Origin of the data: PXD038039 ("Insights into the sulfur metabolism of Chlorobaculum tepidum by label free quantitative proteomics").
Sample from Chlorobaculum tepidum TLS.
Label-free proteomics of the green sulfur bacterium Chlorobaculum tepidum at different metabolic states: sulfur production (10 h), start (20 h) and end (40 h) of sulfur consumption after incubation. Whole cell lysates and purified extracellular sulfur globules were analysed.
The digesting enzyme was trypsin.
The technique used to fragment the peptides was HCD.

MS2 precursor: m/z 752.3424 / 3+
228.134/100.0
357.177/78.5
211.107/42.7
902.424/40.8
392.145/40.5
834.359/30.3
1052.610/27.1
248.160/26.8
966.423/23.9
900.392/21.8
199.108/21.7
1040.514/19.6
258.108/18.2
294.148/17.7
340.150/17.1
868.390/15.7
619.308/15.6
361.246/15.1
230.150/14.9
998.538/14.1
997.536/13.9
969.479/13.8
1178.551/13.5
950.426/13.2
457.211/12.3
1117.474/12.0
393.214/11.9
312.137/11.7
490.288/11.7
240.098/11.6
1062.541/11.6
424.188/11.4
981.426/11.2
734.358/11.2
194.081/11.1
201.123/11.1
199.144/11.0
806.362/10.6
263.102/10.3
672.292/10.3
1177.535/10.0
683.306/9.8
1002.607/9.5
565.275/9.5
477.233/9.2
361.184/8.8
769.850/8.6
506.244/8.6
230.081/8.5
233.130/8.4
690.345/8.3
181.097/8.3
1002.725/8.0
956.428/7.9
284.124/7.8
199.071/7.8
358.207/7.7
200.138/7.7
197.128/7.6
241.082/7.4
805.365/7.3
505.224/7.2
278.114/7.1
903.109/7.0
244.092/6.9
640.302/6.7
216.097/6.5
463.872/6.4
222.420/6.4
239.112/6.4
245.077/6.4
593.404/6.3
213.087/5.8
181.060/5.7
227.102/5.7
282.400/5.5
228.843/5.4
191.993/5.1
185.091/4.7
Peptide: VQEVPTMGFYHPDAPEYM(ox)K - 90%
Elemental formula: C102H147N23O31S2 | Monoisotopic mass: 2254.0075 Da | Precursor mass error: -0.9 ppm | Protein: magnesium chelatase (CT1955, H2VFJ5) | Organism: Chlorobaculum tepidum | Order not shown by the fragments: V1-Q2, P5-H11, P12-A14, P15-E16, M18-K19
Fragment annotation:
200.138: a2
211.107: b2-NH3
228.134: b2
230.150: y2-CH4SO
284.124: PDA internal
294.148: y2
340.150: b3-NH3
357.177: b3
393.214: y3-CH4SO
457.211: y3
619.308: y5-CH4SO
683.306: y5
690.345: y6-CH4SO
868.390: y15-CH4SO++
900.392: y15++
902.424: y8-CH4SO
966.423: y8
Probable second peptide in the scan: DGYEAYQLGFGER, 2+, precursor 752.84. Ions: y3 361.184, y5 565.275, y8 969.479, y9 1040.514